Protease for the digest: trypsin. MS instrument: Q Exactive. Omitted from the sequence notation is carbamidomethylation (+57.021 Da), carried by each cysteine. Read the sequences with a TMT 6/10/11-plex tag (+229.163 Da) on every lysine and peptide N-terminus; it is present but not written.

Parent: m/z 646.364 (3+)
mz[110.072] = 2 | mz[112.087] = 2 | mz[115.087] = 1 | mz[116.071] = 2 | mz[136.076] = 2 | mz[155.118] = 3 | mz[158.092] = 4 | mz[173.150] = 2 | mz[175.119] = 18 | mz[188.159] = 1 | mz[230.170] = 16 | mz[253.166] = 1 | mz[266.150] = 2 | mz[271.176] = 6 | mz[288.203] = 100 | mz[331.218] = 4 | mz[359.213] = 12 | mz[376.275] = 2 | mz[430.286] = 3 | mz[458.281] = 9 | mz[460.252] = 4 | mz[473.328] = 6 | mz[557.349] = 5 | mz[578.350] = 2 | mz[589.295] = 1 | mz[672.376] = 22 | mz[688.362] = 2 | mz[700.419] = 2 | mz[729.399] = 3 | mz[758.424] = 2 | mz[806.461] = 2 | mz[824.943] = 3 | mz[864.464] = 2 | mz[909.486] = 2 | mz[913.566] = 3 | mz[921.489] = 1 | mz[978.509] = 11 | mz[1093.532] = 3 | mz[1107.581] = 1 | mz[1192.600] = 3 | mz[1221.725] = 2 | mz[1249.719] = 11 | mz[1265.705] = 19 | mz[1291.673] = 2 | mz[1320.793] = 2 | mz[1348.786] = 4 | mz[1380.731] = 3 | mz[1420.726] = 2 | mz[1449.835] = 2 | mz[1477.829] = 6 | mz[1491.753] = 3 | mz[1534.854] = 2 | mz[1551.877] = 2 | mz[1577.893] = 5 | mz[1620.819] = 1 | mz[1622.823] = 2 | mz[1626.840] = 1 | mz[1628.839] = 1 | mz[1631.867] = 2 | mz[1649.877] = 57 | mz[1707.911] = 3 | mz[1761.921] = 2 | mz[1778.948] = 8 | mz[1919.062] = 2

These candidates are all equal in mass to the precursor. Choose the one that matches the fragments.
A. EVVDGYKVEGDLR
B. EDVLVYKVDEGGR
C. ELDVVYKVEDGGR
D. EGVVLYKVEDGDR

A, EVVDGYKVEGDLR. For the b and y ions, the match counts are 17 for A, 2 for B, 2 for C and 2 for D.

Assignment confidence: 99%
Ions assigned:
- 112.087: imm. R-NH3
- 136.076: imm. Y
- 158.092: y1-NH3
- 175.119: y1
- 230.170: intact tag
- 271.176: y2-NH3
- 288.203: y2
- 331.218: a1
- 359.213: b1
- 430.286: a2
- 458.281: b2
- 460.252: y4
- 557.349: b3
- 578.350: internal GYK
- 589.295: y5
- 672.376: b4
- 688.362: y6
- 729.399: b5
- 1221.725: a7
- 1249.719: b7
- 1265.705: y9
- 1320.793: a8
- 1348.786: b8
- 1380.731: y10
- 1449.835: a9
- 1477.829: b9
- 1534.854: b10
- 1631.867: b11-H2O
- 1649.877: b11